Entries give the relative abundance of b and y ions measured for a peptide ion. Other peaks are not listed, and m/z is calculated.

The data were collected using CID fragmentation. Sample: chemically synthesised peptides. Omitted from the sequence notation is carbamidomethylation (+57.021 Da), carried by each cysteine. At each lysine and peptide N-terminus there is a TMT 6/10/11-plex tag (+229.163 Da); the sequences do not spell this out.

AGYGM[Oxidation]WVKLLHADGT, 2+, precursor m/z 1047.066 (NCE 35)
358.2288 (rel. 2) b2
500.2100 (rel. 15) y5
521.2921 (rel. 4) b3
578.3136 (rel. 4) b4
613.2940 (rel. 4) y6
684.8955 (rel. 6) y10²⁺
725.3490 (rel. 2) b5
726.3781 (rel. 7) y7
740.9230 (rel. 17) b9²⁺
786.9240 (rel. 4) y12²⁺
797.4650 (rel. 26) b10²⁺
865.9944 (rel. 44) b11²⁺
896.9663 (rel. 2) y14²⁺
901.5130 (rel. 22) b12²⁺
911.4283 (rel. 4) b6
959.0265 (rel. 100) b13²⁺
987.5372 (rel. 26) b14²⁺
1010.4967 (rel. 11) b7
1083.6360 (rel. 11) y8
1182.7043 (rel. 4) y9
1367.7546 (rel. 7) b8
1368.7837 (rel. 9) y10
1480.8386 (rel. 7) b9
1593.9227 (rel. 13) b10

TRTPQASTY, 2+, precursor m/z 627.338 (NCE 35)
182.0812 (rel. 1) y1
283.1288 (rel. 18) y2
331.2179 (rel. 6) b1
343.2133 (rel. 6) b4²⁺
407.2426 (rel. 27) b5²⁺
442.7612 (rel. 19) b6²⁺
486.2772 (rel. 54) b7²⁺
487.3190 (rel. 13) b2
536.8011 (rel. 100) b8²⁺
569.2566 (rel. 3) y5
588.3667 (rel. 10) b3
666.3093 (rel. 21) y6
685.4194 (rel. 1) b4
767.3570 (rel. 6) y7
813.4780 (rel. 12) b5
884.5151 (rel. 19) b6
923.4581 (rel. 9) y8
971.5472 (rel. 18) b7
1072.5948 (rel. 4) b8

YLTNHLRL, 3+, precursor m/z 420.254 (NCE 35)
269.6766 (rel. 23) y4²⁺
288.2030 (rel. 11) y2
326.6981 (rel. 12) y5²⁺
377.2219 (rel. 100) y6²⁺
401.2871 (rel. 48) y3
429.7372 (rel. 9) b5²⁺
486.2792 (rel. 3) b6²⁺
506.3176 (rel. 5) b2
538.3460 (rel. 30) y4
564.3298 (rel. 6) b7²⁺
607.3653 (rel. 22) b3
652.3889 (rel. 14) y5
721.4082 (rel. 27) b4

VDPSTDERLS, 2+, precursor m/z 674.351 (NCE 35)
329.2386 (rel. 7) b1
375.2350 (rel. 7) y3
444.2656 (rel. 100) b2
504.2776 (rel. 74) y4
541.3184 (rel. 4) b3
565.2880 (rel. 28) b8²⁺
619.3046 (rel. 2) y5
621.8300 (rel. 38) b9²⁺
628.3503 (rel. 3) b4
720.3522 (rel. 1) y6
729.3980 (rel. 2) b5
844.4250 (rel. 77) b6
904.4371 (rel. 100) y8
973.4676 (rel. 5) b7
1019.4640 (rel. 5) y9

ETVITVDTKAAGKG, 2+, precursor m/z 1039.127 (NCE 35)
359.2128 (rel. 11) b1
433.2972 (rel. 4) y2
460.2605 (rel. 20) b2
490.3187 (rel. 14) y3
545.8528 (rel. 37) y7²⁺
559.3289 (rel. 38) b3
561.3558 (rel. 13) y4
603.3663 (rel. 5) y8²⁺
632.3929 (rel. 19) y5
652.9006 (rel. 5) y9²⁺
672.4130 (rel. 39) b4
703.4244 (rel. 13) y10²⁺
723.4344 (rel. 6) b9²⁺
758.9530 (rel. 7) b10²⁺
759.9664 (rel. 7) y11²⁺
773.4606 (rel. 25) b5
794.4716 (rel. 10) b11²⁺
809.5006 (rel. 7) y12²⁺
822.9822 (rel. 4) b12²⁺
860.0245 (rel. 27) y13²⁺
872.5291 (rel. 13) b6
987.5560 (rel. 94) b7
989.6508 (rel. 16) y6
1001.6112 (rel. 70) b13²⁺
1088.6036 (rel. 3) b8
1090.6985 (rel. 100) y7
1205.7255 (rel. 48) y8
1304.7938 (rel. 21) y9
1405.8416 (rel. 47) y10
1445.8616 (rel. 11) b9
1516.8987 (rel. 12) b10
1518.9255 (rel. 26) y11
1587.9358 (rel. 12) b11
1617.9940 (rel. 6) y12
1644.9573 (rel. 4) b12
1719.0416 (rel. 8) y13

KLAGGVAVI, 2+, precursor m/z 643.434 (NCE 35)
414.7890 (rel. 2) b4²⁺
443.2997 (rel. 7) b5²⁺
492.8340 (rel. 24) b6²⁺
528.3525 (rel. 100) b7²⁺
577.8867 (rel. 91) b8²⁺
586.3559 (rel. 3) y7
771.5493 (rel. 2) b3
828.5707 (rel. 1) b4
984.6606 (rel. 3) b6
1055.6978 (rel. 4) b7

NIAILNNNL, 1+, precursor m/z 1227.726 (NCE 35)
344.2131 (rel. 3) b1
457.2972 (rel. 11) b2
528.3343 (rel. 28) b3
587.3148 (rel. 20) y5
641.4184 (rel. 43) b4
754.5024 (rel. 36) b5
771.4359 (rel. 2) y7
868.5453 (rel. 28) b6
884.5200 (rel. 8) y8
982.5883 (rel. 19) b7
1096.6312 (rel. 100) b8

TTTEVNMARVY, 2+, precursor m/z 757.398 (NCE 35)
281.1496 (rel. 2) y2
331.2179 (rel. 10) b1
432.2656 (rel. 7) b2
437.2507 (rel. 3) y3
508.2878 (rel. 6) y4
533.3132 (rel. 8) b3
617.3266 (rel. 100) b9²⁺
639.3283 (rel. 8) y5
662.3558 (rel. 58) b4
666.8608 (rel. 38) b10²⁺
761.4243 (rel. 11) b5
852.4396 (rel. 39) y7
875.4672 (rel. 38) b6
981.4822 (rel. 12) y8
1006.5077 (rel. 16) b7
1077.5448 (rel. 14) b8
1082.5299 (rel. 17) y9
1183.5776 (rel. 32) y10